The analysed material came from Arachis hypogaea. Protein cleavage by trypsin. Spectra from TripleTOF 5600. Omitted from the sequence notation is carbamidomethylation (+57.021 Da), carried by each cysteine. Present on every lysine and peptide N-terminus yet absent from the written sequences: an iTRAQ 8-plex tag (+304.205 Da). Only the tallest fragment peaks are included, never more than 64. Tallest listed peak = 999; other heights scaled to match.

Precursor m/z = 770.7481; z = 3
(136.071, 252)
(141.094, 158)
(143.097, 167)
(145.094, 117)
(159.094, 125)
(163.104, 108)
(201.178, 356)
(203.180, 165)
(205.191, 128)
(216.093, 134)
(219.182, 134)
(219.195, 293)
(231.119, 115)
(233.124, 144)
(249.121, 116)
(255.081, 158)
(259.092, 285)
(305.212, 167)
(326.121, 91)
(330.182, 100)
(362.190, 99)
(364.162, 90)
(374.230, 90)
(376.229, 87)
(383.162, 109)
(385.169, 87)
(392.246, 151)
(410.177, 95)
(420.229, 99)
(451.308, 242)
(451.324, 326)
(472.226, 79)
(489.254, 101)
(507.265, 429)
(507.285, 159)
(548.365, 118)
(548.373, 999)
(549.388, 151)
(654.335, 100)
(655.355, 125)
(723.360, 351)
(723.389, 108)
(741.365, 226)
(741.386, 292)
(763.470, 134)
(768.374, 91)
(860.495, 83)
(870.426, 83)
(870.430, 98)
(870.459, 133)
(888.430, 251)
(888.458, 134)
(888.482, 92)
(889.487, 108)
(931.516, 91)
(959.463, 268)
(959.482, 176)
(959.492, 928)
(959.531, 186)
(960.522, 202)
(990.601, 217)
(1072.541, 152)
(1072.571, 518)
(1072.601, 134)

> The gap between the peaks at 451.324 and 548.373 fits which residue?
With a residue mass of 97.053, proline (P) matches the gap of 97.049.

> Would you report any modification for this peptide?
No, none to report.

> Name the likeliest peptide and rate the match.
SDFSFALFTGGLTNPK
Conf.: 0.99

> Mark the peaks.
* 548.373 = y2
* 1072.571 = b7
* 507.265 = b2
* 723.360 = b4-H2O
* 451.324 = y1
* 888.430 = b5
* 741.365 = b4
* 990.601 = y7
* 959.482 = b6
* 305.212 = intact tag
* 392.246 = b1
* 763.470 = y4
* 489.254 = b2-H2O
* 654.335 = b3
* 870.430 = b5-H2O

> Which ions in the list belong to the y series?
y1, y2, y4 and y7.

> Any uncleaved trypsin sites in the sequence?
No missed sites.

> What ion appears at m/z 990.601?
The peak at m/z 990.601 comes from y7, that is, the last 7 residues (GGLTNPK), charge 1+.

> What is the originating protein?
Purple acid phosphatase (Ahy_A03g011025, A0A445DPC3), residues 141 to 156; the same sequence is also encoded elsewhere (other genes: 1).